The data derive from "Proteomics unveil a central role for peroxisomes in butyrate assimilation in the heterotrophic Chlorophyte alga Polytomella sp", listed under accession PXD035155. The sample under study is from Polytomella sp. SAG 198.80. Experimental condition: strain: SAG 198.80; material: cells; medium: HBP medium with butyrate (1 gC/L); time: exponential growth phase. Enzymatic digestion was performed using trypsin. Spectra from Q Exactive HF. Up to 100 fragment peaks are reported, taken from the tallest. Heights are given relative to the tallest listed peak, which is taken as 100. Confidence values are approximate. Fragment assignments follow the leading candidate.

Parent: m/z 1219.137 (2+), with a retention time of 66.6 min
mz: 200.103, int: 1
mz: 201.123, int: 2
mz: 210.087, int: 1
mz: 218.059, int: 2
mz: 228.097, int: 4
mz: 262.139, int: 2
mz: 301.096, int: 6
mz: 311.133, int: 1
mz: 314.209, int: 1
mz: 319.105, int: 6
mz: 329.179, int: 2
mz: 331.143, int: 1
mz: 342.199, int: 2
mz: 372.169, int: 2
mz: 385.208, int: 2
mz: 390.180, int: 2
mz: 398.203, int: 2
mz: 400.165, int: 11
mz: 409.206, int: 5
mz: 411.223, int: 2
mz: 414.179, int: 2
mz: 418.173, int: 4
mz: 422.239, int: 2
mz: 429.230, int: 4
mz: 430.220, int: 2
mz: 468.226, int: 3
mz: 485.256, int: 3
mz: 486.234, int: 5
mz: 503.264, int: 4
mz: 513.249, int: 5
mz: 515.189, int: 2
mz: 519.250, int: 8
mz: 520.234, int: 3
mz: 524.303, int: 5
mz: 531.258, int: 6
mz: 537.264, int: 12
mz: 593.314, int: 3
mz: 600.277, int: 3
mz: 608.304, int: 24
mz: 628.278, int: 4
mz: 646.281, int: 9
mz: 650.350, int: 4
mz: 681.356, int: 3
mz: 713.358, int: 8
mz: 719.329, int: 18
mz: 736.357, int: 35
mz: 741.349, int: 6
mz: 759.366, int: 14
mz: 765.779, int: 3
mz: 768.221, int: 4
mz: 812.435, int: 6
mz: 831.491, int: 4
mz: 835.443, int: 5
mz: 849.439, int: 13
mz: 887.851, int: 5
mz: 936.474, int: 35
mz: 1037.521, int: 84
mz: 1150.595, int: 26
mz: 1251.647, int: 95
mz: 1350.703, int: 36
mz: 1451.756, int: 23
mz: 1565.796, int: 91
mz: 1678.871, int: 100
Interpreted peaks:
262.14,y2
409.21,y3
537.26,y4
608.30,y5
736.36,y6
849.44,y7
936.47,y8
1037.52,y9
1150.60,y10
1251.65,y11
1350.70,y12
1451.76,y13
1565.80,y14
1678.87,y15
218.06,b2
319.11,b3
418.17,b4
531.26,b5
646.28,b6
759.37,b7
519.25,y4-H2O
520.23,y4-NH3
719.33,y6-NH3
301.10,b3-H2O
400.17,b4-H2O
513.25,b5-H2O
628.28,b6-H2O
741.35,b7-H2O
390.18,a4
503.26,a5
200.10,int(QA)
201.12,int(TV)
329.18,int(INT)
342.20,int(LDI)
429.23,int(TVLD)
Call: GC(+57.02)TVLDIINTVTITSIQAQFDK
Certainty: 99%
Mods: carbamidomethylation on C2; Share of listed intensity explained: 89%; Cleavages seen: 19 of 21; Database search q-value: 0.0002; Protein match: Phosphate acetyltransferase (PPAR00522_LOCUS16379, A0A7S0VCB8); Residues: 558-579; Neutral mass: 2436.259 Da; Order not shown by the fragments: G1-C2, D21-K22